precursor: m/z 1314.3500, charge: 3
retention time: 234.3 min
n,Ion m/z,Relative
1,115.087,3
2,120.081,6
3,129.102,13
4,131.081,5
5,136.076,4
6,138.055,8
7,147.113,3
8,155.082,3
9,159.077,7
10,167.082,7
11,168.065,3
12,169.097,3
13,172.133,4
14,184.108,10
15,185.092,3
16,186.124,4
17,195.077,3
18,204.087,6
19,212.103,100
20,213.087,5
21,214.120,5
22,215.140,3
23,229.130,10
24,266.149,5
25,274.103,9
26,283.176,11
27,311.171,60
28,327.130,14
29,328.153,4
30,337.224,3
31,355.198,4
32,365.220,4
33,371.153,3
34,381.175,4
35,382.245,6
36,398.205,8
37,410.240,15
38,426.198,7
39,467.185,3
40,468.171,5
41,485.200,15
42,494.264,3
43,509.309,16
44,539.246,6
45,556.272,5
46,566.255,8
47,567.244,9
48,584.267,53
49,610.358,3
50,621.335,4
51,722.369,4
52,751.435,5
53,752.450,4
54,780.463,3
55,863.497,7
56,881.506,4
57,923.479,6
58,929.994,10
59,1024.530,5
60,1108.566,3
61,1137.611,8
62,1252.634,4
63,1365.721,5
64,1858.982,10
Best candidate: SADPNVPNVVVTGLTLVC[Carbamidomethyl]SSAPGPLELDLTGDLESFKK as its M+1 isotope
How sure: probable
Modifications: carbamidomethylation on C18
Calculated mass: 3939.0187 Da
Matched intensity: 79%
Cleavages seen: 14 of 37
Protein: Rho GDP-dissociation inhibitor 1 (ARHGDIA, P52565)
Position in protein: 62-99
Order not fixed by the main ion series: S1-A2, P7-A21, P22-E26, G31-D32, L33-E34, S35-K37
Assignments:
212.103,int(PN)
311.171,int(PNV)
584.267,b6+
509.309,y4+
485.200,b5+
410.240,int(VPNV)
327.130,int(DPN)
129.102,y1-H2O+
1858.982,y17+
184.108,int(PN-CO)
929.994,y17++
567.244,b6-NH3+
274.103,b3+
566.255,b6-H2O+
1137.611,y10+
426.198,int(DPNV)
159.077,b2+
120.081,immonium F
923.479,y8+
1024.530,y9+
213.087,int(DP)
751.435,y6+
556.272,a6+
468.171,b5-NH3+
214.120,int(NV)
1365.721,y12+
131.081,a2+
186.124,int(NV-CO)
1252.634,y11+
365.220,int(PGPL)
621.335,int(PNVPNV)
494.264,int(PGPLE)
155.082,int(PG)
371.153,b4+
610.358,int(PNVVVT)
147.113,y1+
467.185,b5-H2O+
215.140,int(LT)
169.097,int(AP)
185.092,int(DP-CO)

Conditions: In terms of species, the sample is from Homo sapiens. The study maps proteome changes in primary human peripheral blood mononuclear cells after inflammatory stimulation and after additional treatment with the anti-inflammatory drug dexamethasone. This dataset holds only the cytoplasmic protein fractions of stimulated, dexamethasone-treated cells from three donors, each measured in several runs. The technique used to fragment the peptides was HCD.